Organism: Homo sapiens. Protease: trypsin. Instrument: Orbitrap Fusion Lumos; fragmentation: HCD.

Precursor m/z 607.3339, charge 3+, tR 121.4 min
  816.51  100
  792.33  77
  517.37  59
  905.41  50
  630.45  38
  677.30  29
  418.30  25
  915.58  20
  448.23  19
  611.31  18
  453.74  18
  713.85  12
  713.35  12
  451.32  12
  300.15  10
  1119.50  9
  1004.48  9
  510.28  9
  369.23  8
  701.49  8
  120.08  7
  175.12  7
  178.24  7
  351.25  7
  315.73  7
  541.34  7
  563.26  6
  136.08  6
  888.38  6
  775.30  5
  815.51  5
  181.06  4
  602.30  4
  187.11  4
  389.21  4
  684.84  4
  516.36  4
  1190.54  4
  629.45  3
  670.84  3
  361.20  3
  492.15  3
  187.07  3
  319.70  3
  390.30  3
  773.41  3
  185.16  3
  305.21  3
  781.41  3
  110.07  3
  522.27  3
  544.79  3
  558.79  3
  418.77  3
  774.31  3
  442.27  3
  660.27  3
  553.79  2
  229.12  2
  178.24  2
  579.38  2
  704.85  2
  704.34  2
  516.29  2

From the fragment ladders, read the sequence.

The neutral mass of the precursor (m/z 607.3339, 3+) is 1818.980 Da.

y ladder from the C-terminus, baseline water + proton = 19.018:
y1 175.12: +156.10 = R
y2 361.20: +186.08 = W
y3 448.23: +87.03 = S
y4 563.26: +115.03 = D
y5 677.30: +114.04 = N
y6 792.33: +115.03 = D
y7 905.41: +113.08 = L/I
y8 1004.48: +99.07 = V
y9 1119.50: +115.02 = D
y10 1190.54: +71.04 = A
MH+ minus the last y ion: 629.45 = a gap, left open

The b ions, taken from the N-terminus, build up from a proton (1.007):
b1 418.30: +417.29 = L/I with the terminal +304.21
b2 517.37: +99.07 = V
b3 630.45: +113.08 = L/I
b4 701.49: +71.04 = A
b5 816.51: +115.02 = D
b6 915.58: +99.07 = V

The matched peptide reads [TMTpro]-IVLADVIDNDSWR and has a calculated mass of 1818.980 Da. Caveat: nothing in these steps tells L from I.

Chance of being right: 99%
Fragment ions: 175.12 [y1+]; 187.07 [int AD]; 229.12 [int ID]; 300.15 [int LAD]; 305.21 [intact tag]; 361.20 [y2+]; 390.30 [a1+]; 418.30 [b1+]; 448.23 [y3+]; 517.37 [b2+]; 563.26 [y4+]; 630.45 [b3+]; 660.27 [y5-NH3+]; 677.30 [y5+]; 701.49 [b4+]; 774.31 [y6-H2O+]; 775.30 [y6-NH3+]; 792.33 [y6+]; 816.51 [b5+]; 888.38 [y7-NH3+]; 905.41 [y7+]; 915.58 [b6+]; 1004.48 [y8+]; 1119.50 [y9+]; 1190.54 [y10+]